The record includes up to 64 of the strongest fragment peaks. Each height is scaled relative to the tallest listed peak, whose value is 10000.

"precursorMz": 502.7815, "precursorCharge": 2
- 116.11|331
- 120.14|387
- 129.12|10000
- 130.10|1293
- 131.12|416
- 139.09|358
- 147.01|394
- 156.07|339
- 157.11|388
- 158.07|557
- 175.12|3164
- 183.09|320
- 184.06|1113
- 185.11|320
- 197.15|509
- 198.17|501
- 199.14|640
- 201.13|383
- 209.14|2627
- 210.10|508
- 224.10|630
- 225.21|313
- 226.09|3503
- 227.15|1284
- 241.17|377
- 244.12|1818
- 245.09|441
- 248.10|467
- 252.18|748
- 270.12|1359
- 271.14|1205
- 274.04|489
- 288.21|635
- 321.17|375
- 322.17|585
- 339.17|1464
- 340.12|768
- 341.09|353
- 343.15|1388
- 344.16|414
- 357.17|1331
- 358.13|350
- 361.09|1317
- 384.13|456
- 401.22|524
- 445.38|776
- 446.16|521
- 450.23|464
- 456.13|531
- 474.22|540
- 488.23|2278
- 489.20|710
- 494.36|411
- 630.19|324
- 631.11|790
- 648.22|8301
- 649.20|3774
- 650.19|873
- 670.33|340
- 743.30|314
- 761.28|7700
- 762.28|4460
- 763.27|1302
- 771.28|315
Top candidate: DKLC[Carbamidomethyl]SLIR 99%
Modified residues: carbamidomethylation on C4
Chemical formula: C42H77N13O13S
Precursor mass error: -0.0 ppm
Residues the ladder does not order: D1-K2
Ion assignments: 648.22: y5; 761.28: y6; 762.28: y6+i; 649.20: y5+i; 226.09: b2-H2O; 175.12: y1; 488.23: y4; 244.12: b2; 339.17: b3-H2O; 270.12: y2-H2O; 357.17: b3; 288.21: y2; 158.07: y1-NH3; 401.22: y3; 157.11: y1-H2O; 358.13: b3+i; 630.19: y5-H2O; 743.30: y6-H2O

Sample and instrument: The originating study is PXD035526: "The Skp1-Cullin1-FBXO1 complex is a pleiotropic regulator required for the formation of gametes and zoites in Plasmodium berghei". The sample was taken from Plasmodium berghei anka. The sample: strain: ANKA; extract: anti-HA co-immunoprecipitation. Fragment masses are of low resolution, good to about 0.5 m/z.